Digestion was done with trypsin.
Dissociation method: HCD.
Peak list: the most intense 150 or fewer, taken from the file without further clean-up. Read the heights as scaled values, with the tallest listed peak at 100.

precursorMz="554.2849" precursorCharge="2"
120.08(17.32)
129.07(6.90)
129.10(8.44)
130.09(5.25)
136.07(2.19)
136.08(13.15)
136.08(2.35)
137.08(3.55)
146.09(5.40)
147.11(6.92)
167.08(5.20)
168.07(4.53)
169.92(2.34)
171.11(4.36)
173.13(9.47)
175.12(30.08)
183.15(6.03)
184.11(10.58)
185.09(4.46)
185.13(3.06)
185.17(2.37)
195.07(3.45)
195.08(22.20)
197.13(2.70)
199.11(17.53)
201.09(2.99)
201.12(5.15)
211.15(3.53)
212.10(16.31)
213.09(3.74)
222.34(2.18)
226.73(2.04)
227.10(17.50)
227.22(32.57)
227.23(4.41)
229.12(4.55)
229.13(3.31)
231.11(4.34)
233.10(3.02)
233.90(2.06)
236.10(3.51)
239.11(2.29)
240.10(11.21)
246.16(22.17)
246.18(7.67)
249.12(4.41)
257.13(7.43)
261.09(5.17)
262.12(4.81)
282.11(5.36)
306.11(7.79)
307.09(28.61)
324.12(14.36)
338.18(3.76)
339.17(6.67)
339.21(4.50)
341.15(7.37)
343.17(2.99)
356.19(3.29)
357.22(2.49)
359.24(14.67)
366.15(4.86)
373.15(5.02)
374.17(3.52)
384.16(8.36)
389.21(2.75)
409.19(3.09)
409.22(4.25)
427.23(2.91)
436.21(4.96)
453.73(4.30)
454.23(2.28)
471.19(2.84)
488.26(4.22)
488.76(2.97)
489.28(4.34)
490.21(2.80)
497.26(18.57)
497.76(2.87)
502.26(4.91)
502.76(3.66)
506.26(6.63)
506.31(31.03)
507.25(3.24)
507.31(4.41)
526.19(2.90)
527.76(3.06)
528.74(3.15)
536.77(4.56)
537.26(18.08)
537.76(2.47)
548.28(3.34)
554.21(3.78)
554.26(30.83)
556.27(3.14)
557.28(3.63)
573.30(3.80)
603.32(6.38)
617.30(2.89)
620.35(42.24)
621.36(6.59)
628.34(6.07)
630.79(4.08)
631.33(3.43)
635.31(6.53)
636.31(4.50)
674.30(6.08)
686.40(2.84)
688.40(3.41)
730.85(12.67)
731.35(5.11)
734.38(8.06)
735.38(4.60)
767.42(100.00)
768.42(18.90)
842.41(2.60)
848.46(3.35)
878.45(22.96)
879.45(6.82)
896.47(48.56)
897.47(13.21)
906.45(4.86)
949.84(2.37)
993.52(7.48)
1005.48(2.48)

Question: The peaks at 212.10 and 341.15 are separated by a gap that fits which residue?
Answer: For a gap of 129.05, the match is glutamate (E), with residue mass 129.04.

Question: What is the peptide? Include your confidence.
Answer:
#1 NPEFNFIAR - 99%

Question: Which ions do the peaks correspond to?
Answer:
- immonium F, 120.08
- y1+, 175.12
- a2+, 184.11
- internal IA, 185.13
- b2-NH3+, 195.08
- internal PE-CO, 199.11
- b2+, 212.10
- internal PE, 227.10
- y2-NH3+, 229.13
- y2+, 246.16
- internal FN, 262.12
- b3-NH3+, 324.12
- b3+, 341.15
- y3+, 359.24
- internal PEF, 374.17
- internal FNF, 409.19
- b4-NH3+, 471.19
- y8-H2O++, 488.26
- y4-NH3+, 489.28
- y8++, 497.26
- y8++ 13C, 497.76
- y4+, 506.31
- y4+ 13C, 507.31
- y5-NH3+, 603.32
- y5+, 620.35
- y5+ 13C, 621.36
- y6+, 767.42
- y6+ 13C, 768.42
- y7-H2O+, 878.45
- y7-H2O+ 13C, 879.45
- y7+, 896.47
- y7+ 13C, 897.47
- y8+, 993.52

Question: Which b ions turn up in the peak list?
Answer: b2 and b3.

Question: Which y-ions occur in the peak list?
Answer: y1, y2, y3, y4, y5, y6, y7 and y8.

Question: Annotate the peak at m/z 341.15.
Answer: m/z 341.15: b3+, the first 3 residues (NPE), charge 1+.

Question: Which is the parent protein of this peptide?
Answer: Desmocollin 2-like protein (dsc2l, F1QSQ0), residues 237 to 245.